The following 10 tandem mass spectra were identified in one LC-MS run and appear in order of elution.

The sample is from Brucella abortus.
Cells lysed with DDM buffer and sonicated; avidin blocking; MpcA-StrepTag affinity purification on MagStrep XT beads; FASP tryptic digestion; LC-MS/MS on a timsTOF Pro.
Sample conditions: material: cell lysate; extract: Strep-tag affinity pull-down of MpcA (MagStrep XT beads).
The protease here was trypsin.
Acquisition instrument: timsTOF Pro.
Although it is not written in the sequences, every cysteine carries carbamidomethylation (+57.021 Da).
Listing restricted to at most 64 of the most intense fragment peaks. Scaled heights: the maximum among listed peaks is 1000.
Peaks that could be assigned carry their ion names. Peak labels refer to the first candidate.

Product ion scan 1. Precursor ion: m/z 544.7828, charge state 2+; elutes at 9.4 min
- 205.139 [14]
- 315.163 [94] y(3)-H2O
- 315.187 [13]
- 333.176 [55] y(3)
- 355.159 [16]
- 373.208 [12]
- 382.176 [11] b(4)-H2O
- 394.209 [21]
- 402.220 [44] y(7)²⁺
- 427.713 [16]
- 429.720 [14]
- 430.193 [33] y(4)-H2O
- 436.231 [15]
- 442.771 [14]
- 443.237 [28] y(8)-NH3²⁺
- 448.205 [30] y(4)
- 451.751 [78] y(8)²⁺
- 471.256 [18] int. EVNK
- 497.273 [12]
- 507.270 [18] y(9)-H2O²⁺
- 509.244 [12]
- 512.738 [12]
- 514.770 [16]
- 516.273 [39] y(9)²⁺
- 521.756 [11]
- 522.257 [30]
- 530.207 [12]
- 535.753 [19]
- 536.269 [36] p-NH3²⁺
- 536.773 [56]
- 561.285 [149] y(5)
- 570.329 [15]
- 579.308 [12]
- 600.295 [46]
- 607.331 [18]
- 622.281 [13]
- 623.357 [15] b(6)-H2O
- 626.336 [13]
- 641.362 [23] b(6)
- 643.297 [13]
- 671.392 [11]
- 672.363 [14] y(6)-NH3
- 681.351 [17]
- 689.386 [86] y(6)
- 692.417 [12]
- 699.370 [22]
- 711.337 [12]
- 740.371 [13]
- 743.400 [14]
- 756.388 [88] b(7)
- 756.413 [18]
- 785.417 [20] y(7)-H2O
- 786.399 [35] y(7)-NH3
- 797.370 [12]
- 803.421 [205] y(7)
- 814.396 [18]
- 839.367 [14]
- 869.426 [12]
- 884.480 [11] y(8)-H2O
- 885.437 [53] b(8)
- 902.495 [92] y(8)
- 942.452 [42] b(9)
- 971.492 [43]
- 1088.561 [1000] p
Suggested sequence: GEVNKLDEGK, almost certain

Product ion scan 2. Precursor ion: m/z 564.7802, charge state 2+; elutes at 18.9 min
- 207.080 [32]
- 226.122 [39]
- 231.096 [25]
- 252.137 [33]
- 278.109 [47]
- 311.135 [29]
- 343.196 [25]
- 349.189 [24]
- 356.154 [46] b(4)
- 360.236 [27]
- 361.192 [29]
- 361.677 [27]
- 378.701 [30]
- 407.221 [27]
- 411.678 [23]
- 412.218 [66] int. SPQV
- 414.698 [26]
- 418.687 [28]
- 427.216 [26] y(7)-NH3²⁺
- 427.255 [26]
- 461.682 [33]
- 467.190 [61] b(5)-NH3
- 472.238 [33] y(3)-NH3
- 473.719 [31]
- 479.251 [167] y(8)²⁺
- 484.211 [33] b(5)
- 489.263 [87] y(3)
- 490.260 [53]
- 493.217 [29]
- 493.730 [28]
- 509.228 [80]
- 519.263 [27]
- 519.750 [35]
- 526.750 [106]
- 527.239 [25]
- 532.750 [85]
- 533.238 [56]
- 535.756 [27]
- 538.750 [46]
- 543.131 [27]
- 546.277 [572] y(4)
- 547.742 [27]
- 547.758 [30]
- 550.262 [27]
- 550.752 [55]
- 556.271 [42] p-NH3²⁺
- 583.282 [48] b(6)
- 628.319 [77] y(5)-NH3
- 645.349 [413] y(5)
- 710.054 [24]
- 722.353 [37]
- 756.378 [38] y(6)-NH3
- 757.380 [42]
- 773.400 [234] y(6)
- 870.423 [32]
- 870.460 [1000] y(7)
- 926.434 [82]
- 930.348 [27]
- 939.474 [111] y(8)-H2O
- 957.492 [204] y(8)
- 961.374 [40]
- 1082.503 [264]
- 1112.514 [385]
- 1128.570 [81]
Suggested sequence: GNSPQVGWQR, almost certain

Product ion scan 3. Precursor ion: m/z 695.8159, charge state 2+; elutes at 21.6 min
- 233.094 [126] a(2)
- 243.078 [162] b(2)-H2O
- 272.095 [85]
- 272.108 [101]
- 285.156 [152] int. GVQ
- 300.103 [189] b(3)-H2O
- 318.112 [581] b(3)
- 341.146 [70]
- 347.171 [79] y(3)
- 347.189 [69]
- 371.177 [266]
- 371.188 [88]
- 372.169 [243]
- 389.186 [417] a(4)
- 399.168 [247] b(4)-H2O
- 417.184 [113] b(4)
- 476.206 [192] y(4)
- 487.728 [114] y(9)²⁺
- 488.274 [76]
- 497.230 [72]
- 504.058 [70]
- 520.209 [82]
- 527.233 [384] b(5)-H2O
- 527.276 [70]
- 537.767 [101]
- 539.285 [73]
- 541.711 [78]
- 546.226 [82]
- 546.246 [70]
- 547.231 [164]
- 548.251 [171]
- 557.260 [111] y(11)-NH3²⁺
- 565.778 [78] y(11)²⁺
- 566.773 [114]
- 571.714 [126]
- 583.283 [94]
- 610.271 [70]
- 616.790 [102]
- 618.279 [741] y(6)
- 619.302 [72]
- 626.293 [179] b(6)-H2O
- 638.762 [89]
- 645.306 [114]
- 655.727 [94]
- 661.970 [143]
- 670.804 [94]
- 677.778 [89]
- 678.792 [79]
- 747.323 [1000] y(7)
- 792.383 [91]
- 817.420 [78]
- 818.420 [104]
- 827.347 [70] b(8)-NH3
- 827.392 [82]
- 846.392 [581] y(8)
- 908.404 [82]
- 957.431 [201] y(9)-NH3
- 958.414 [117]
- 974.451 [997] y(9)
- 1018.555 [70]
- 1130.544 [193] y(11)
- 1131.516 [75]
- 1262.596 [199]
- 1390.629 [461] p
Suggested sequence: EMGVQVEAAEGDR, almost certain

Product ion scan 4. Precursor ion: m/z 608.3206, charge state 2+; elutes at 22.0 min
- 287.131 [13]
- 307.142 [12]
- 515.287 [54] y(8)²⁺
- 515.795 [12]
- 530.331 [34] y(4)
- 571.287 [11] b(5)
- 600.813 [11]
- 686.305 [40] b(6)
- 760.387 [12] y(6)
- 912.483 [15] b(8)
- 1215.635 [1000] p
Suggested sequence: GEIRDDLIER, highly likely

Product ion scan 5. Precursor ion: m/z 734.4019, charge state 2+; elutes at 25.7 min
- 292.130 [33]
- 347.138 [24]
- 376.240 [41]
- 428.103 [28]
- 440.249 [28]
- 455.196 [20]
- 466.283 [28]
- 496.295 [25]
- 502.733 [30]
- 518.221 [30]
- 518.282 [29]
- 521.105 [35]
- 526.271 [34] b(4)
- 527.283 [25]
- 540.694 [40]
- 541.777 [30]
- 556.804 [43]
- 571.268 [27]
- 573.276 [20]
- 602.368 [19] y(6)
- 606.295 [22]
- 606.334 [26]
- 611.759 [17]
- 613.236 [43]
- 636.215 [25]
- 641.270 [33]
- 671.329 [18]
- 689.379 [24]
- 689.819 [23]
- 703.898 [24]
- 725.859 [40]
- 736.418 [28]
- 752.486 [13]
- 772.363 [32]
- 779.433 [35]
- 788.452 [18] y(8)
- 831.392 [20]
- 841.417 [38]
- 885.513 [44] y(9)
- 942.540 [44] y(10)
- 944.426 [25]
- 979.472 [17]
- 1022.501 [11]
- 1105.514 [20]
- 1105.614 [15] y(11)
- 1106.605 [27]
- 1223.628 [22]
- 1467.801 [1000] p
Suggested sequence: KAYYGPVSVVGTAR, highly likely

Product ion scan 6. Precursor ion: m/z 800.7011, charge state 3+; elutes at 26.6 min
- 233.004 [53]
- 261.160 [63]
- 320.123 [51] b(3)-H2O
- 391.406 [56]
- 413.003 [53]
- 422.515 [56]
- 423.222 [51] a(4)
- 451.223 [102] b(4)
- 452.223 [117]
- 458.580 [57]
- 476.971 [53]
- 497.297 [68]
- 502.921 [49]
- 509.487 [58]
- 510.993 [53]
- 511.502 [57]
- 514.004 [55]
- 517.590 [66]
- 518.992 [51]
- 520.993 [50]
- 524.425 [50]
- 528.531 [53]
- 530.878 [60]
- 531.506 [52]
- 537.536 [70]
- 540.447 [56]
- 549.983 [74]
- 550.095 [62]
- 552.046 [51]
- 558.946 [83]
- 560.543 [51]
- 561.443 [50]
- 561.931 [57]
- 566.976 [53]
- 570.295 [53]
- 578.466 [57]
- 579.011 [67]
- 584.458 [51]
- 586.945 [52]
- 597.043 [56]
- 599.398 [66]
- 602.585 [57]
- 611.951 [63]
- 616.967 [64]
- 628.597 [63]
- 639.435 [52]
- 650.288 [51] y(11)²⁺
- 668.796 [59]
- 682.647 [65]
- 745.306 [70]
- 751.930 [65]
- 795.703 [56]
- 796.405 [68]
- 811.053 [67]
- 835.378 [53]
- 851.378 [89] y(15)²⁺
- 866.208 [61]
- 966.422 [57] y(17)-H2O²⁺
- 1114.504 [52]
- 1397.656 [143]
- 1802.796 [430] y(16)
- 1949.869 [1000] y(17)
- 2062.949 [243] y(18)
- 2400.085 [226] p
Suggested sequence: SSYLFTSESVSEGHPDKVCDR, highly likely

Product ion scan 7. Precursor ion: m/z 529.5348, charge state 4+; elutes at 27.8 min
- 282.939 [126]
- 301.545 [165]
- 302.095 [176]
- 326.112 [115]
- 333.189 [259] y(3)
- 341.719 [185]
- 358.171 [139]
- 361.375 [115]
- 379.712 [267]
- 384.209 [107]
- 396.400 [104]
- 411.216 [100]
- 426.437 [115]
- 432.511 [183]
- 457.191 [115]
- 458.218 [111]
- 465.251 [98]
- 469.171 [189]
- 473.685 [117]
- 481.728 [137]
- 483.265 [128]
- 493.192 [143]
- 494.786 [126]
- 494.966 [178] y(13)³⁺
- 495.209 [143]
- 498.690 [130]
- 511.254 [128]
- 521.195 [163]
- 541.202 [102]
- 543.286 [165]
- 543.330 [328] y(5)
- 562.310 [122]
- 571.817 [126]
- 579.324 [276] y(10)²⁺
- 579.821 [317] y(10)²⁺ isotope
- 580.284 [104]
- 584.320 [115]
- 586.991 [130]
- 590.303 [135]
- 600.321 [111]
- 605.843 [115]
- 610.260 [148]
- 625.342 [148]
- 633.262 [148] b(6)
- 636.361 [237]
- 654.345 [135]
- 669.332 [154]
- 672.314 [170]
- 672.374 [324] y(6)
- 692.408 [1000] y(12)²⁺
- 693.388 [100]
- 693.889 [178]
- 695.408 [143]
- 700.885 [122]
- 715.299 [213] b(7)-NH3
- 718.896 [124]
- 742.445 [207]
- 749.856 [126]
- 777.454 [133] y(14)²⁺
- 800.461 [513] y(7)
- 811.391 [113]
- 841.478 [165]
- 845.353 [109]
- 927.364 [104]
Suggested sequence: FDNNAAVLIDNKKEPIGTR, highly likely

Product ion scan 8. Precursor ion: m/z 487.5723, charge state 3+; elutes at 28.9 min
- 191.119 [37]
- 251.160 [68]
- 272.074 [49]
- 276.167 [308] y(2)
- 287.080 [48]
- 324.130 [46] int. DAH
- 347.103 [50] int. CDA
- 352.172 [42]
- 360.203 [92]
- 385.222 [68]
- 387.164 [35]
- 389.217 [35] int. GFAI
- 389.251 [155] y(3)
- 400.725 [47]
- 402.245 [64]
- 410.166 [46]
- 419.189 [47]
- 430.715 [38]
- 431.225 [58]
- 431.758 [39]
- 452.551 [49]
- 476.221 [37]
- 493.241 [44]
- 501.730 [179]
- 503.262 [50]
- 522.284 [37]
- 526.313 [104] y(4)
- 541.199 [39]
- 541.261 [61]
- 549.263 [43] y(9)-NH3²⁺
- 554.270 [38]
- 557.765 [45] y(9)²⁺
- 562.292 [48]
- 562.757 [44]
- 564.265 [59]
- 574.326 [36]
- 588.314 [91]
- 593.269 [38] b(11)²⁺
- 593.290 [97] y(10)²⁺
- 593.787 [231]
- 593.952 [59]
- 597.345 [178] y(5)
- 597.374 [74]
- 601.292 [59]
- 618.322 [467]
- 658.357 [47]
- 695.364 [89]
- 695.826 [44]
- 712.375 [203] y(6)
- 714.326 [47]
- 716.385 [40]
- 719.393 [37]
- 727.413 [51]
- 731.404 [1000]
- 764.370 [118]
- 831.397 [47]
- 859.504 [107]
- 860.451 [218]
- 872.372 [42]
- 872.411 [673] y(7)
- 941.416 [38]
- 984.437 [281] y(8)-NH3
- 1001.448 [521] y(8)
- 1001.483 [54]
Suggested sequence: AGFAIECDAHLTR, almost certain
Looks chimeric with: IEISELNR [z=2] - y(3) 402.245, y(5) 618.322, y(6) 731.404, y(7) 860.451

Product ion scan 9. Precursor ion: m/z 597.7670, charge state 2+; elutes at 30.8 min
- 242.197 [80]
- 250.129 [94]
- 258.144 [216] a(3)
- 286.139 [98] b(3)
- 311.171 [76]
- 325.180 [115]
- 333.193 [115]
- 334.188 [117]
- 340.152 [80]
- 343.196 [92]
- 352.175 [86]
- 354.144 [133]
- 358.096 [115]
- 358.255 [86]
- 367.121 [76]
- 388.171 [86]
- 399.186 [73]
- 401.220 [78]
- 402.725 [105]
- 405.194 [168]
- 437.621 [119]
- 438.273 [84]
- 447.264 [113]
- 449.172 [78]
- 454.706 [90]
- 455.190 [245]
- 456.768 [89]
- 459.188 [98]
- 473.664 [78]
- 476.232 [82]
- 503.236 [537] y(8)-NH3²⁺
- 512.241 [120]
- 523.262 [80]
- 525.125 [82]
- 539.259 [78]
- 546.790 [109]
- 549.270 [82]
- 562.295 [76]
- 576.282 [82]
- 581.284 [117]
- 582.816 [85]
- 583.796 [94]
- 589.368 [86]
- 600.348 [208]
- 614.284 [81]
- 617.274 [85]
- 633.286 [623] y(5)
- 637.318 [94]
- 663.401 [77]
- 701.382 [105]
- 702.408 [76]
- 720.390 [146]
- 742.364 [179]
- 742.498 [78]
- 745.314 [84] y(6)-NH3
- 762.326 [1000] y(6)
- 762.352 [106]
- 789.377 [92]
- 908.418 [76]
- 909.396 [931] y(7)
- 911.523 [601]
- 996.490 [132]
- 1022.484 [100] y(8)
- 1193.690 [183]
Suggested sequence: DGLFEEDVDR, highly likely

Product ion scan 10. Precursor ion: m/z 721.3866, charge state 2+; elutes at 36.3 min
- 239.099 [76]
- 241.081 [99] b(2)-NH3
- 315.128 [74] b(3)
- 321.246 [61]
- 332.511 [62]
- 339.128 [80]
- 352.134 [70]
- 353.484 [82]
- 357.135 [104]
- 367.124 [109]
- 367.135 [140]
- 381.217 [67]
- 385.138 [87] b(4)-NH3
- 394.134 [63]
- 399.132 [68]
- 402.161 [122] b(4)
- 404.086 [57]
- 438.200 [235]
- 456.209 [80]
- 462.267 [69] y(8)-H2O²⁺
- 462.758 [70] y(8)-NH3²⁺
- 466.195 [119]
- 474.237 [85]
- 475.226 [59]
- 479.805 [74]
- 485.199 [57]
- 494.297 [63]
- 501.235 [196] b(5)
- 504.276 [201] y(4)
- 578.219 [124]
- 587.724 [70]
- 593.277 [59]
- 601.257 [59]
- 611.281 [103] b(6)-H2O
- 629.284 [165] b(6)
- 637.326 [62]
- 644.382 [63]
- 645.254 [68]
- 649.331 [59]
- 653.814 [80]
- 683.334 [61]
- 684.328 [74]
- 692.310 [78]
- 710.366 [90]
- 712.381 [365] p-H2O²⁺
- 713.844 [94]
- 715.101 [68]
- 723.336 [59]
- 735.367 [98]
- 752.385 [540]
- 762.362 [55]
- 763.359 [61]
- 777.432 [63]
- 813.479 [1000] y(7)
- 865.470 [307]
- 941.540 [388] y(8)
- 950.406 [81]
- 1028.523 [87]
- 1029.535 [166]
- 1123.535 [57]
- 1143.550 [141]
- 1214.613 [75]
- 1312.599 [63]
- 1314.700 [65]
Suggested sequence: QEGSVQPLVDLTR, highly likely